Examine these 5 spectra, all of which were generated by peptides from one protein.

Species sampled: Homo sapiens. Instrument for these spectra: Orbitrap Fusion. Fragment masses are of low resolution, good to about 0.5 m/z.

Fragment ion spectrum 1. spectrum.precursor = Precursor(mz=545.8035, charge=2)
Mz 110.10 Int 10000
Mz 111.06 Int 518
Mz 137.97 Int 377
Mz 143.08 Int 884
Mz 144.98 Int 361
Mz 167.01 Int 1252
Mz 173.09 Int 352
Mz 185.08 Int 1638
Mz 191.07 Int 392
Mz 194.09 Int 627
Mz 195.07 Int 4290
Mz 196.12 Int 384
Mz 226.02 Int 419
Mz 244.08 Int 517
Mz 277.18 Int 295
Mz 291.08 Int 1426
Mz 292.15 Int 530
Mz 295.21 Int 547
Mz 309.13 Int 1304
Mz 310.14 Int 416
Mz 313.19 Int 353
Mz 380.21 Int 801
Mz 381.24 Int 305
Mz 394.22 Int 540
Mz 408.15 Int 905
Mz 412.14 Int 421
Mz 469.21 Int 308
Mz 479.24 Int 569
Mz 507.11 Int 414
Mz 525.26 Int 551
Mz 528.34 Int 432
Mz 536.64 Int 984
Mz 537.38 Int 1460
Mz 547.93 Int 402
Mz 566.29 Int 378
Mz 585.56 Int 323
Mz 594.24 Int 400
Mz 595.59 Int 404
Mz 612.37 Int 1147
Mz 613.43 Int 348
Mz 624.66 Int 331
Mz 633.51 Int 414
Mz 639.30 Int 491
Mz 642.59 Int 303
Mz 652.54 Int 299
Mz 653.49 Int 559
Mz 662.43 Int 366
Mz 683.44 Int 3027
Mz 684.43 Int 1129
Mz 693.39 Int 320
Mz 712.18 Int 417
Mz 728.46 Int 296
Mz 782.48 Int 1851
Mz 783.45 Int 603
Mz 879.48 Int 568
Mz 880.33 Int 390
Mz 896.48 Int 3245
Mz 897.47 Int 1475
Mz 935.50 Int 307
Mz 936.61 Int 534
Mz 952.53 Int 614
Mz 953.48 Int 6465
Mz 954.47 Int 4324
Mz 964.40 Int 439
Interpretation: HGNVASLVQR[Label:13C(6)15N(4)] - 99%
Peak assignments: 953.48 y9, 954.47 y9+i, 195.07 b2, 896.48 y8, 683.44 y6, 782.48 y7, 185.08 y1, 897.47 y8+i, 291.08 b3-H2O, 309.13 b3, 167.01 a2 or y1-H2O, 612.37 y5, 684.43 y6+i, 536.64 precursor-H2O(2+), 408.15 b4, 380.21 a4, 783.45 y7+i, 479.24 b5, 879.48 y8-NH3, 525.26 y4, 295.21 y2-H2O, 394.22 y3-H2O, 412.14 y3, 880.33 y8-NH3+i, 566.29 b6, 313.19 y2, 613.43 y5+i, 935.50 y9-H2O

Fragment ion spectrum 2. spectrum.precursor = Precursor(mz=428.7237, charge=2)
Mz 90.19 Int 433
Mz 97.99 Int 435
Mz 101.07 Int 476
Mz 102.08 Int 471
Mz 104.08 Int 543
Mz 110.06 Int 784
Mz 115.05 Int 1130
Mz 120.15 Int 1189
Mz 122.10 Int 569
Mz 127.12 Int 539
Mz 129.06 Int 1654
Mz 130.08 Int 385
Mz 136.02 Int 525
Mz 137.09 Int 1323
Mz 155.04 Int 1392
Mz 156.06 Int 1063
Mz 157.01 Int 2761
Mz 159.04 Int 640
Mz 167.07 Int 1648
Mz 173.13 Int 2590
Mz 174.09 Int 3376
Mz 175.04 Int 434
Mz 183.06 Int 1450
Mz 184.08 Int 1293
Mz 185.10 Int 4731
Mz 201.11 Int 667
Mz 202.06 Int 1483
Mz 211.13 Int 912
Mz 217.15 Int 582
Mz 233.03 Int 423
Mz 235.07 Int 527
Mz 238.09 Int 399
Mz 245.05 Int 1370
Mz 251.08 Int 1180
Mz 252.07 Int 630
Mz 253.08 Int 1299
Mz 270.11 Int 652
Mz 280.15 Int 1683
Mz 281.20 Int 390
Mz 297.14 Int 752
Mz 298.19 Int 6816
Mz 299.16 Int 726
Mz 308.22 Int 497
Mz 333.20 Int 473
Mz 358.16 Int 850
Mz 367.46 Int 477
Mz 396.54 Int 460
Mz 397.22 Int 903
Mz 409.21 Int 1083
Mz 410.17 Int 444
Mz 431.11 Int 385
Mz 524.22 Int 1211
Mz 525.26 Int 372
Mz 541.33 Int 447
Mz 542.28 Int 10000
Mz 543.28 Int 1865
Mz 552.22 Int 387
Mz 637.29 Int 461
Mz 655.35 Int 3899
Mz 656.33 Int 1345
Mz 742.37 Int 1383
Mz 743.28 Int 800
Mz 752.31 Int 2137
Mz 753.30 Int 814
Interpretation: NSLDELR[Label:13C(6)15N(4)] - 99%
Peak assignments: 542.28 y4, 298.19 y2, 185.10 y1, 655.35 y5, 174.09 a2, 543.28 y4+i, 280.15 y2-H2O, 167.07 y1-H2O, 202.06 b2, 742.37 y6, 656.33 y5+i, 524.22 y4-H2O, 409.21 y3-H2O, 743.28 y6+i, 297.14 b3-H2O, 637.29 y5-H2O

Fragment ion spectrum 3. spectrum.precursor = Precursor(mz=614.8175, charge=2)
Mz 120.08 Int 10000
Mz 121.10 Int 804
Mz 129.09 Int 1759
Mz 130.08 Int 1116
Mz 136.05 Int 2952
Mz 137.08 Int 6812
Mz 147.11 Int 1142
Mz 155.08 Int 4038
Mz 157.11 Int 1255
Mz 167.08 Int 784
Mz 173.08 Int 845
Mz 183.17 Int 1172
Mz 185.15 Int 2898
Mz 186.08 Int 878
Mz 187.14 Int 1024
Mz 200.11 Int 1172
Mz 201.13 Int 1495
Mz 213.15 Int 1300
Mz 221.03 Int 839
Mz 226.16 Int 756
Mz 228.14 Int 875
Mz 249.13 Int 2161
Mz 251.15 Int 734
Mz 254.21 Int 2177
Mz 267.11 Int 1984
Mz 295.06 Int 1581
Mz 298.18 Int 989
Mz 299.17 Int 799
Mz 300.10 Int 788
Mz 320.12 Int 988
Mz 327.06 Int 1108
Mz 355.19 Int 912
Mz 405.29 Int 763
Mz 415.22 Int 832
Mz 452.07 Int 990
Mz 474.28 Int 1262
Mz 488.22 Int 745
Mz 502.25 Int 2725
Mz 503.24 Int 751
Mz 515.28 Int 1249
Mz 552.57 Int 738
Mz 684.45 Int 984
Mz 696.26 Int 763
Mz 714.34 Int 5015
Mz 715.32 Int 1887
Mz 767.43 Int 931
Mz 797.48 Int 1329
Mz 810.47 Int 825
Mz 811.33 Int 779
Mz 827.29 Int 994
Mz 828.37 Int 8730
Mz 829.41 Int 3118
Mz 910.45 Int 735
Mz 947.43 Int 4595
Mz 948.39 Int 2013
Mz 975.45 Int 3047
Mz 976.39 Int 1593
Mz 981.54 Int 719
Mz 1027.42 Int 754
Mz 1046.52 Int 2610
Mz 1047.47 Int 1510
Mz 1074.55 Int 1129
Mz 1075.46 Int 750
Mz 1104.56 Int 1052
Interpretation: R[Label:13C(6)15N(4)]GMFPDNFVK[Label:13C(6)15N(2)] - 99%
Peak assignments: 120.08 imm. F, 828.37 b7, 137.08 y1-H2O, 714.34 b6, 947.43 a8, 155.08 y1, 829.41 b7+i, 975.45 b8, 502.25 b4, 1046.52 a9, 254.21 y2, 715.32 b6+i, 976.39 b8+i, 474.28 a4, 515.28 y4, 1074.55 b9, 355.19 b3, 696.26 b6-H2O, 1075.46 b9+i, 488.22 b8(2+)

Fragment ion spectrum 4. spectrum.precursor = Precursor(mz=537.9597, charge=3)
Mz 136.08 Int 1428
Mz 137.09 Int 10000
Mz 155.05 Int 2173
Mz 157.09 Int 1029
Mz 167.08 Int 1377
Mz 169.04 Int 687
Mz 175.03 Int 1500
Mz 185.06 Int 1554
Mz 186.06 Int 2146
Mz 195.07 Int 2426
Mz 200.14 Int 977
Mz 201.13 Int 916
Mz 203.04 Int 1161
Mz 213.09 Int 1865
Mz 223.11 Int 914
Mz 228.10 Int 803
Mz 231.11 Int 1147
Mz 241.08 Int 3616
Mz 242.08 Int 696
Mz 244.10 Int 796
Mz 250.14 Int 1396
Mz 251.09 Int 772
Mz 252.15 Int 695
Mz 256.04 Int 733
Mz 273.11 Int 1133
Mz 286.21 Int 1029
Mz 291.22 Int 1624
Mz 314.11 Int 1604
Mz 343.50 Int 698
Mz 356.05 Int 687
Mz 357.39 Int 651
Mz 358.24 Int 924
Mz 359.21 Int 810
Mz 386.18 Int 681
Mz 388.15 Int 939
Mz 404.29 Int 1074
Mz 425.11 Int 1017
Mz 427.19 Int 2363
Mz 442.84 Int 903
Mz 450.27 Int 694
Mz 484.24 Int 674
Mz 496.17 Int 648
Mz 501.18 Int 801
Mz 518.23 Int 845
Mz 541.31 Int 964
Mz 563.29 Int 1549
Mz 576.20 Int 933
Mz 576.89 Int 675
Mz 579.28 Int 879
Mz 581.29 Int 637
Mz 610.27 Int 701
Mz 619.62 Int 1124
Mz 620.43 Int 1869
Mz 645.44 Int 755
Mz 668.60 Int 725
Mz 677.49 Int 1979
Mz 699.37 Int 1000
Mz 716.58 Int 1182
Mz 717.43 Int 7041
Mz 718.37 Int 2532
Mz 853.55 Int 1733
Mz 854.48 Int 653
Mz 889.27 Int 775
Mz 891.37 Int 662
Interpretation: EEDSANLK[Label:13C(6)15N(2)]PSELK[Label:13C(6)15N(2)]K[Label:13C(6)15N(2)] - 99%
Peak assignments: 137.09 y1-H2O, 717.43 y6, 241.08 b2-H2O, 718.37 y6+i, 427.19 y7(2+), 155.05 y1, 677.49 y12(2+), 620.43 y5, 853.55 y7, 291.22 y2, 231.11 a2, 404.29 y3, 541.31 y9(2+), 356.05 b3-H2O, 854.48 y7+i

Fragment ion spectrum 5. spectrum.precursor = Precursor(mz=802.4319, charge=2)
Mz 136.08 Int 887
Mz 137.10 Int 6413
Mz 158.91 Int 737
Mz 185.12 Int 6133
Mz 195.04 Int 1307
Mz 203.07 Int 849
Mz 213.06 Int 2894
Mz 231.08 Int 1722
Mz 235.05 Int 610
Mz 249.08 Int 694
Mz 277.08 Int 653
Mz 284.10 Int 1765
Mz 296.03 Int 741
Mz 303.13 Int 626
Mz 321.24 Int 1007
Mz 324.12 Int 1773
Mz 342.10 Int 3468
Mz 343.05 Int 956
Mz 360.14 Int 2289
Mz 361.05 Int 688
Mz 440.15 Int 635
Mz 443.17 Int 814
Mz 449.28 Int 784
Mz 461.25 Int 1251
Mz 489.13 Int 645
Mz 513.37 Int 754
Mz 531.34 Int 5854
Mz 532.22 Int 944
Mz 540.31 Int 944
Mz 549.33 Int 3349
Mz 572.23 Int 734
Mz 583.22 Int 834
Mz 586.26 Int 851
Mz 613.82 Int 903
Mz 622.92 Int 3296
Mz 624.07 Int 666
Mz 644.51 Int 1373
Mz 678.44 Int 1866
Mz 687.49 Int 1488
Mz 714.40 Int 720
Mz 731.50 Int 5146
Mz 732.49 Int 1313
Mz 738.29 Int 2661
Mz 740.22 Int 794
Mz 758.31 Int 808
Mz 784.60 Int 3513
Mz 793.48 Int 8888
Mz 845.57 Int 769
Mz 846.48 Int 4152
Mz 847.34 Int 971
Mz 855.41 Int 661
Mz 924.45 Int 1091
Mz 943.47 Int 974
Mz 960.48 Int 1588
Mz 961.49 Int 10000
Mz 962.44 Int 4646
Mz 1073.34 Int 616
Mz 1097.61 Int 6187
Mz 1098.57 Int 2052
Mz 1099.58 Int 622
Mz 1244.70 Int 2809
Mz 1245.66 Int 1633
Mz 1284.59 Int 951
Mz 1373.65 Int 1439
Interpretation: ETEFK[Label:13C(6)15N(2)]DDSLPIK[Label:13C(6)15N(2)]R[Label:13C(6)15N(4)] - 99%
Peak assignments: 961.49 y8, 793.48 precursor-H2O(2+), 1097.61 y9, 185.12 y1, 531.34 y4, 731.50 y6, 962.44 y8+i, 846.48 y7, 342.10 b3-H2O, 549.33 y9(2+), 622.92 y10(2+), 213.06 b2-H2O, 1244.70 y10, 360.14 b3, 1098.57 y9+i, 678.44 y11-H2O(2+), 231.08 b2, 1245.66 y10+i, 960.48 b8, 687.49 y11(2+), 1373.65 y11, 644.51 y5, 732.49 y6+i, 321.24 y2, 943.47 y8-H2O, 847.34 y7+i, 532.22 y4+i, 540.31 y9-H2O(2+), 613.82 y10-H2O(2+), 203.07 a2, 758.31 b6, 740.22 b6-H2O, 513.37 y4-H2O, 714.40 y6-NH3, 361.05 b3+i, 855.41 b7-H2O, 489.13 b4-H2O, 303.13 y2-H2O, 1073.34 b9

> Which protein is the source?
CD2-associated protein (CD2AP, Q9Y5K6).

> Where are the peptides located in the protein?
RGMFPDNFVK (46-55), ETEFKDDSLPIKR (60-72), HGNVASLVQR (75-84), EEDSANLKPSELKK (524-537), NSLDELR (581-587).

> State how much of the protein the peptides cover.
54 out of 639 residues (8%).